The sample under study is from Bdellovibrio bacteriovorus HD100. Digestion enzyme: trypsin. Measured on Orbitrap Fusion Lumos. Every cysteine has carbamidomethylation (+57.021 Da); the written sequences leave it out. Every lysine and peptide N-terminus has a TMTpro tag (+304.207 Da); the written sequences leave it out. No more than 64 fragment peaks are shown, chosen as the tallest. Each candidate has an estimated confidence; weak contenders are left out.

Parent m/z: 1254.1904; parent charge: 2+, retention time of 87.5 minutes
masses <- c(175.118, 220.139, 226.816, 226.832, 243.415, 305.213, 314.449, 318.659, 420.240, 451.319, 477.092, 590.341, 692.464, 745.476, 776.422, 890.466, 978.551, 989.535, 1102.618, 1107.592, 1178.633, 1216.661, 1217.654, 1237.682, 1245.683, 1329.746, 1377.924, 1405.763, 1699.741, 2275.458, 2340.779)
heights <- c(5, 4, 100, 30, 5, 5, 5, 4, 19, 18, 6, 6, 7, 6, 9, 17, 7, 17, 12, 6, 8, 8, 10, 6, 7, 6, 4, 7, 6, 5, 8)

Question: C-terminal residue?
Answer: That is lysine (K).

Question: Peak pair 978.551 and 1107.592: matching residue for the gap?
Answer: Here the gap is 129.041, a match for glutamate (E) with its residue mass of 129.043.

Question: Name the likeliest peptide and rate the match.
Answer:
#1 DLGWNVINLAEGNDLQK | 99%

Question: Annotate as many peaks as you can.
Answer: whole tag at 305.213, b1 at 420.240, y1 at 451.319, b3 at 590.341, y3 at 692.464, b4 at 776.422, b5 at 890.466, y6 at 978.551, b6 at 989.535, b7 at 1102.618, y7 at 1107.592, y8 at 1178.633, b8 at 1216.661, b8 isotope at 1217.654, parent-NH3 2+ at 1245.683, b9 at 1329.746, y10 at 1405.763

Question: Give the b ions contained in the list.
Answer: b1, b3, b4, b5, b6, b7, b8 and b9.

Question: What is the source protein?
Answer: Transketolase-like pyrimidine-binding domain-containing protein (Bd3475, Q6MHR5), residues 240 to 256.

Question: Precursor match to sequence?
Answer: Taking 1254.1911 as the calculated m/z, the error equals -0.6 ppm.